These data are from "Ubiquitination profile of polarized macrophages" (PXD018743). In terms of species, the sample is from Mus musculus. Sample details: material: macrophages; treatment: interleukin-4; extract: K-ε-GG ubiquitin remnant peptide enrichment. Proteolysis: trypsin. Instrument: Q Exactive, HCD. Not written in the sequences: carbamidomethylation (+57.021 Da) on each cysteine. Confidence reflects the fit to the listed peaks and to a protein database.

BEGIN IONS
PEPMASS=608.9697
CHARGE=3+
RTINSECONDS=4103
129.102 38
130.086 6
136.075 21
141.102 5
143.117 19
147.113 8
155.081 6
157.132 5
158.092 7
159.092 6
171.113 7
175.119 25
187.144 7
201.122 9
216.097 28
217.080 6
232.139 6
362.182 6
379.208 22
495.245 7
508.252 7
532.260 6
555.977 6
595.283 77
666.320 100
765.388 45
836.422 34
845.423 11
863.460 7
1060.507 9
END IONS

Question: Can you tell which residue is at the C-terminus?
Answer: Arginine, i.e. R.

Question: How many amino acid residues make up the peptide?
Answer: Residue count: 16.

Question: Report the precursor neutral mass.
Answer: The value is 1823.887 Da, the product of (m/z − 1.00728) and 3.

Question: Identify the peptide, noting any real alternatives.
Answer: SQMK(gg)SELAAVASEFGR (confident)

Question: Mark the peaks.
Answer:
175.119 y(1)
232.139 y(2)
379.208 y(3)
508.252 y(4)
595.283 y(5)
666.320 y(6)
765.388 y(7)
836.422 y(8)
216.097 b(2)
1060.507 b(9)
158.092 y(1)-17
362.182 y(3)-17
143.117 int. AV-28
171.113 int. AV
217.080 int. SE

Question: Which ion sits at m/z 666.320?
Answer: m/z 666.320 = y(6); the last 6 residues (ASEFGR), charge 1+.

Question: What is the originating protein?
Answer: E3 ubiquitin-protein ligase TRIM41 (Trim41, Q5NCC3), residues 304 to 319.